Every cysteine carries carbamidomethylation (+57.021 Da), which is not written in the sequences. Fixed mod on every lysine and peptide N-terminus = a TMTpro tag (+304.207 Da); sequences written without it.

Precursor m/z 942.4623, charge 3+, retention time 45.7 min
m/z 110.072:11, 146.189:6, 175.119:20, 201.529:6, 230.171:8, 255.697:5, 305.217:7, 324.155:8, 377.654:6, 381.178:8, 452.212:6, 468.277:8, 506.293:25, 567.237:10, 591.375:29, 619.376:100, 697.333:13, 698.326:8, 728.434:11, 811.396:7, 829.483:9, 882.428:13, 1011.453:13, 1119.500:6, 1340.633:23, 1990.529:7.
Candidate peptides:
1. GSGLPPEGADGSGVSELEANPFYDR (very likely, 90%)
Mods: only the fixed ones
Molecular formula: C116[13C]7H186N30[15N]2O44
Monoisotopic mass: 2824.3476 Da
Share of listed intensity explained: 58%
Protein match: ATP synthase mitochondrial F1 complex assembly factor 1 (Atpaf1, Q811I0)
Peak identities: y1 (175.119) | intact tag (305.217) | int(PPE) (324.155) | int(PPEG) (381.178) | b3 (506.293) | b4 (619.376) | y5 (697.333) | y8 (1011.453) | y11 (1340.633)

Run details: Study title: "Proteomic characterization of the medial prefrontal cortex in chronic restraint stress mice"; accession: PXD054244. The sample was sourced from Mus musculus. Sample details: material: medial prefrontal cortex. Enzyme: trypsin. The measurements were made on Orbitrap Fusion Lumos.